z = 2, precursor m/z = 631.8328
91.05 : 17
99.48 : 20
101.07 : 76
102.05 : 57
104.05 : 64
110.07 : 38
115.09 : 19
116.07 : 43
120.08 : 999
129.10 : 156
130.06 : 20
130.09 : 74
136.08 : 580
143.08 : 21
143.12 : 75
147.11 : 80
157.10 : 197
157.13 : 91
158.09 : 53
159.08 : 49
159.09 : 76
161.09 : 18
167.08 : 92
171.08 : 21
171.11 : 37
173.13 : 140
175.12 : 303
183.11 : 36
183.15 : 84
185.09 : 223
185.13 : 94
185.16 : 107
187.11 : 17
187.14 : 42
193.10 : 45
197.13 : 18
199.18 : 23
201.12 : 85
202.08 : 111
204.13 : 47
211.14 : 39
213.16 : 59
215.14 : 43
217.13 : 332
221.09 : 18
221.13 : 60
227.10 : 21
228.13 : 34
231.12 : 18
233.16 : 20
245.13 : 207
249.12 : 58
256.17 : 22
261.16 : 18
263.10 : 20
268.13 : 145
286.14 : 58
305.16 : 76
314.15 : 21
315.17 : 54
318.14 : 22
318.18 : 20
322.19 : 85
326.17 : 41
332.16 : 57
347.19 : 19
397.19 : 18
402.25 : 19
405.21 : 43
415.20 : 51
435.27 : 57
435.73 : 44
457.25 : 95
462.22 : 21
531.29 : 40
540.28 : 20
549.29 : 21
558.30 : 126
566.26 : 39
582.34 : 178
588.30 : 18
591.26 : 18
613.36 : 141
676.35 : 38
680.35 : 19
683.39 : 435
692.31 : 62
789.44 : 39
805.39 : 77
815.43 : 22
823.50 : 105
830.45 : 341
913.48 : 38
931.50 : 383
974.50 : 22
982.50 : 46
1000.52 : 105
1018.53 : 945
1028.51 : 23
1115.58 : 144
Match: FPSTFTFIFR
ID confidence: near certain
PTMs: none
Mass error: +1.2 ppm
Share of listed intensity explained: 61%
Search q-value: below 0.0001
Peak assignments: 120.08: imm. F, 1018.53: y8, 683.39: y5, 931.50: y7, 830.45: y6, 217.13: a2, 175.12: y1, 185.09: internal PS, 245.13: b2, 157.10: internal PS-CO, 582.34: y4, 268.13: internal PST-H2O, 1115.58: y9, 558.30: y9^2+, 1000.52: y8-H2O, 457.25: y7-H2O^2+, 167.08: internal PS-H2O, 322.19: y2, 305.16: y2-NH3, 221.13: internal TF-CO, 249.12: internal TF, 286.14: internal PST, 332.16: b3, 435.27: y3, 158.09: y1-NH3, 415.20: b4-H2O, 913.48: y7-H2O, 549.29: y9-H2O^2+, 314.15: b3-H2O, 233.16: internal FI-CO, 261.16: internal FI

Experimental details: Species: Phaeodactylum tricornutum. Sample conditions: material: cells. The protease used was trypsin. Mass spectrometer: Q Exactive Plus.